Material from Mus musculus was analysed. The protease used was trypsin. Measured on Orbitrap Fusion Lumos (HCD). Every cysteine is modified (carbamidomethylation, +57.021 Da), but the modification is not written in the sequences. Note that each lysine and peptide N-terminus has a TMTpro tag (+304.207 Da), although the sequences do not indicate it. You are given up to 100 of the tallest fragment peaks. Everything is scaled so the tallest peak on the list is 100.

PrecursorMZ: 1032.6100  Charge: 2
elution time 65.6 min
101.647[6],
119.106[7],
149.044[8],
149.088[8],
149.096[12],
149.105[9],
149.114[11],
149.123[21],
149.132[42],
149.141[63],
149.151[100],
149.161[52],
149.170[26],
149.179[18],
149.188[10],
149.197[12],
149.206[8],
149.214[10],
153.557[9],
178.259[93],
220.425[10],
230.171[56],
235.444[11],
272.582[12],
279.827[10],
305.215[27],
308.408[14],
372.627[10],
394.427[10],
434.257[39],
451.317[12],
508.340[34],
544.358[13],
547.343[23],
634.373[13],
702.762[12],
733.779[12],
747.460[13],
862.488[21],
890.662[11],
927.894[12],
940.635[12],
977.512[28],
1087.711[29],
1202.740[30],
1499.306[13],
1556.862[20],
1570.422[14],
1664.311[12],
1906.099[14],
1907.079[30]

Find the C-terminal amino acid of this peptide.
Lysine (K).

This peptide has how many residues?
Residues: 10.

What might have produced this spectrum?
1) ELSLDDFKGK (high)

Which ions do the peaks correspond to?
451.317 = y1, 508.340 = y2, 940.635 = y3, 1087.711 = y4, 1202.740 = y5, 434.257 = b1, 547.343 = b2, 634.373 = b3, 747.460 = b4, 862.488 = b5, 977.512 = b6, 1556.862 = b8, 305.215 = intact tag